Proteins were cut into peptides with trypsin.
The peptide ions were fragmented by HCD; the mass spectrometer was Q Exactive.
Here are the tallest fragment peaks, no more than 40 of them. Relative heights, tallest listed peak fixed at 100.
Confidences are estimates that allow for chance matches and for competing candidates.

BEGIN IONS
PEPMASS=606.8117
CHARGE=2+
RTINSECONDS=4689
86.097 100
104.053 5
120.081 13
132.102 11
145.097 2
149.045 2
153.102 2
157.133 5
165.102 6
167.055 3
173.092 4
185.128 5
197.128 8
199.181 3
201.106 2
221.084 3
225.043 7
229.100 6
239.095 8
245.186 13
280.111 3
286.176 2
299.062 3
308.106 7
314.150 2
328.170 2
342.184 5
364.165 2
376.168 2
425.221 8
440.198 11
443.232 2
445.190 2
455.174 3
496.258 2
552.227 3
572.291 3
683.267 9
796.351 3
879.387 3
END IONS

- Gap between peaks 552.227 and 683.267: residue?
  A gap of 131.040 fits methionine (M), residue mass 131.040.

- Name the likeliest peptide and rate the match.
  FC[Carbamidomethyl]FPMLTALI
ID confidence: high, 99%
Competing matches: nothing close

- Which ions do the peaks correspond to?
  86.097	imm L/I
104.053	imm M
120.081	imm F
132.102	y1+
145.097	internal TA-CO
157.133	internal AL-CO
173.092	internal TA
185.128	internal AL
201.106	internal PM-CO
229.100	internal PM
245.186	y2+
280.111	a2+
286.176	internal LTA
308.106	b2+
342.184	internal PML
376.168	internal FPM
443.232	internal PMLT
455.174	b3+
552.227	b4+
683.267	b5+
796.351	b6+
879.387	b7-H2O+

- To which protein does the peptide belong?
  N-acetyl-gamma-glutamyl-phosphate reductase (argC, B6EMN6), residues 325 to 334.

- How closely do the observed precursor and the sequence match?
  Against the calculated m/z of 606.8114, the error is +0.5 ppm.

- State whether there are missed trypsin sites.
  No site was missed.